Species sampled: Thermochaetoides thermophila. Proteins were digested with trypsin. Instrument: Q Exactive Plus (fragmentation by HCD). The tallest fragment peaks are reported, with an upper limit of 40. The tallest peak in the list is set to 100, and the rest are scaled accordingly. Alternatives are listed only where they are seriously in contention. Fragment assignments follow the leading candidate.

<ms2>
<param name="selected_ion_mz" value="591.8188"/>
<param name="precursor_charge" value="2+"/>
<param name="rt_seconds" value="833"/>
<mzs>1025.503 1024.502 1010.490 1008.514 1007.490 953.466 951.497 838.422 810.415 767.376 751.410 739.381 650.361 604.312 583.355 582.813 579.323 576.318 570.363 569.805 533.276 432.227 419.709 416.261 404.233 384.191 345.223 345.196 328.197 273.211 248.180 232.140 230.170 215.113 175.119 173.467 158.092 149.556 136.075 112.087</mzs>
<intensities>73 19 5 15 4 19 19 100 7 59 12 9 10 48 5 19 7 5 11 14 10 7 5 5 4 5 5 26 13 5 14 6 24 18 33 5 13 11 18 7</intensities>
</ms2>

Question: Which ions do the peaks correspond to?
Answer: y1+ +R 175.119, y2+ +G 232.140, y3+ +L 345.223, y4+ +A 416.261, y5+ +Y 579.323, y6+ +A 650.361, y7+ +T 751.410, b1+ +[TMT6plex]-D 345.196, b2+ +S 432.227, b3+ +T 533.276, b4+ +A 604.312, b5+ +Y 767.376, b7+ +AL 951.497, b8+ +G 1008.514, y1-NH3+ 158.092, y2-NH3+ 215.113, y3-NH3+ 328.197, a2+ 404.233, a4+ 576.318, a5+ 739.381, parent-H2O++ 582.813, imm R-NH3 112.087, imm Y 136.075, tag ion 230.170

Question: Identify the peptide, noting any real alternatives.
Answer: [TMT6plex]-DSTAYALGR
Confidence: 99%

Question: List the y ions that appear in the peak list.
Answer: y1, y2, y3, y4, y5, y6 and y7.

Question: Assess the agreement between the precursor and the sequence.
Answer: The m/z calculates to 591.8194, so the error is -1.1 ppm.